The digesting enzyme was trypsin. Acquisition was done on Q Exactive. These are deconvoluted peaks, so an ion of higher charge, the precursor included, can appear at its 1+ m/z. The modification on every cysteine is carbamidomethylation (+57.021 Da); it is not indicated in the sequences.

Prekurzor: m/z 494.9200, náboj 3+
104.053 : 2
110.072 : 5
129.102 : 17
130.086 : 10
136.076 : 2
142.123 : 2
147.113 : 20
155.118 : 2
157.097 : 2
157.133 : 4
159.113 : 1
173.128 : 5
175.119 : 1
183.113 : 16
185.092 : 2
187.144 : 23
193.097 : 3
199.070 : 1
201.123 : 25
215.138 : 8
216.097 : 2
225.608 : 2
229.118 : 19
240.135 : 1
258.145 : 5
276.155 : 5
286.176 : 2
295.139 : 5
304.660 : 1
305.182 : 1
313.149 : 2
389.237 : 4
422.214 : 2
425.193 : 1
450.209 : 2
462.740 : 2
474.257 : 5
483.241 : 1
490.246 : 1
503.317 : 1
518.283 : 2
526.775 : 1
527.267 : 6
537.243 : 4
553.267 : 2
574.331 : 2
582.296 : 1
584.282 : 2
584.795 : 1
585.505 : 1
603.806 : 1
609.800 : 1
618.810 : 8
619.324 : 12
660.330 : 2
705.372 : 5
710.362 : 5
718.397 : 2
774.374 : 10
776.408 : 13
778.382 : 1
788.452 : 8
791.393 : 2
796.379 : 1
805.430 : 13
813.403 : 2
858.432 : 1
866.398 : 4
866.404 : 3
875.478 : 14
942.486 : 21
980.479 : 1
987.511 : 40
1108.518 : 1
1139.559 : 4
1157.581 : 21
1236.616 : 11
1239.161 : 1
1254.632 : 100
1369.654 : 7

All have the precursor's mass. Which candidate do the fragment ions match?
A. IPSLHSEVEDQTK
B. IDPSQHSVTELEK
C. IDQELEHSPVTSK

Answer: B
b and y ions with a match: 2 for A, 13 for B and 4 for C.

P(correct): 0.99
Explained peaks: 147.113 = y1, 276.155 = y2, 389.237 = y3, 518.283 = y4, 619.324 = y5, 718.397 = y6, 805.430 = y7, 942.486 = y8, 1157.581 = y10, 1254.632 = y11, 1369.654 = y12, 229.118 = b2, 483.241 = b9++, 129.102 = y1-H2O, 130.086 = y1-NH3, 258.145 = y2-H2O, 462.740 = y8-H2O++, 526.775 = y9-H2O++, 527.267 = y9-NH3++, 1139.559 = y10-H2O, 1236.616 = y11-H2O, 618.810 = y11-H2O++, 201.123 = a2, 157.097 = PS-CO internal, 185.092 = PS internal, 216.097 = SQ internal, 295.139 = PSQ-H2O internal, 313.149 = PSQ internal, 450.209 = PSQH internal, 537.243 = PSQHS internal, 110.072 = imm(H)